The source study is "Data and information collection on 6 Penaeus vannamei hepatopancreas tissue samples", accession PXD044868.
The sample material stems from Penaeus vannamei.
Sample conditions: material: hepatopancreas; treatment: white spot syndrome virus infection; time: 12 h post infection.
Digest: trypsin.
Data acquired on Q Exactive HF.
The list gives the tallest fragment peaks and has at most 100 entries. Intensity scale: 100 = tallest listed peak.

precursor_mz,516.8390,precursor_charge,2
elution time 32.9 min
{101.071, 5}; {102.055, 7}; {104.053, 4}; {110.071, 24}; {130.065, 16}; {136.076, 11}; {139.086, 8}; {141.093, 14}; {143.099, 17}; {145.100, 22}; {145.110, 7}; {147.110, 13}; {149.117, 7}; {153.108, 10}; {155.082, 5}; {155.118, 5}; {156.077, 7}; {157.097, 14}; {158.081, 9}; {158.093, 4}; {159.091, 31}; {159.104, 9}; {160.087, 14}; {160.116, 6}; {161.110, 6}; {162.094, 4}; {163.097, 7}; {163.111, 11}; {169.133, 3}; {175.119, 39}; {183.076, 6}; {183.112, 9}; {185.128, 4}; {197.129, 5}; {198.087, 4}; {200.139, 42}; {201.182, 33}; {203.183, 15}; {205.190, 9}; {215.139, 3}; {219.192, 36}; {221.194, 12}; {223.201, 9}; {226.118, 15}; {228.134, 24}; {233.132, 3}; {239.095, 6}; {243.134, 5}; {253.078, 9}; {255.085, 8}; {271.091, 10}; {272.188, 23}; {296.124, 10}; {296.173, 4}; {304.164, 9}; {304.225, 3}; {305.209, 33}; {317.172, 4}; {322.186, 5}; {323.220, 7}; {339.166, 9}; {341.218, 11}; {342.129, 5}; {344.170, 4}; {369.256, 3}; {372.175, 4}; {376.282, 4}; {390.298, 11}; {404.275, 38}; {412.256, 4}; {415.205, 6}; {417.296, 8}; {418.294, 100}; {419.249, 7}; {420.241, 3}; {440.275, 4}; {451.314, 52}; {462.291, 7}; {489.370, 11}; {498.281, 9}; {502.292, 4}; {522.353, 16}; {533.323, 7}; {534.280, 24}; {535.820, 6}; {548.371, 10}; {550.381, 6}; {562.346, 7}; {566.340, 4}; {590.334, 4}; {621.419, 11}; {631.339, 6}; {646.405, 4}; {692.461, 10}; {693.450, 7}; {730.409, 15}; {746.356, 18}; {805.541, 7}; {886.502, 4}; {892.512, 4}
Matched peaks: 200.139 -> a2, 228.134 -> b2, 341.218 -> b3, 412.256 -> b4, 451.314 -> y1, 522.353 -> y2, 621.419 -> y3, 692.461 -> y4, 805.541 -> y5
Ranked matches:
1. NILAVAK[+304.2054] | tentative
Observed mass: 1031.663 Da